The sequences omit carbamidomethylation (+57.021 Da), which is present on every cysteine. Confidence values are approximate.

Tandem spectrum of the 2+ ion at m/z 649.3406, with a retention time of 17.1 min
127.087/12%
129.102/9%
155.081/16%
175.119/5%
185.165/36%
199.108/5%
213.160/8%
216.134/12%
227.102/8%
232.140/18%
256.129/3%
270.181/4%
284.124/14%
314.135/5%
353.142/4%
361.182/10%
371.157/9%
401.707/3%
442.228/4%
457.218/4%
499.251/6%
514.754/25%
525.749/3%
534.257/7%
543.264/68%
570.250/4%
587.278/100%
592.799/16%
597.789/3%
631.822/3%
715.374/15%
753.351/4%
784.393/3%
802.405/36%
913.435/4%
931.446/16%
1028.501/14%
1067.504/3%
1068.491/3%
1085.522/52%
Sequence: LVGPESKPEEGR
Chance of being right: 0.99
Precursor error: -0.6 ppm | Matched intensity: 94% | Bonds covered: 10 of 11
Marked peaks:
587.278	y5
543.264	y10++
1085.522	y10
802.405	y7
185.165	a2
514.754	y9++
232.140	y2
592.799	y11++
931.446	y8
155.081	int. GP
715.374	y6
1028.501	y9
284.124	int. GPE
127.087	int. GP-CO
216.134	int. SK
361.182	y3
371.157	int. GPES
227.102	int. PE
213.160	b2
534.257	y10-H2O++
175.119	y1
314.135	int. PES
199.108	int. PE-CO
442.228	int. PESK
570.250	y5-NH3
457.218	y8-H2O++
270.181	b3
913.435	y8-H2O
1068.491	y10-NH3
401.707	y7++
784.393	y7-H2O
1067.504	y10-H2O

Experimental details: Sample conditions: run type: standard. Fragmentation used: HCD. These are synthetic peptides, not a digest.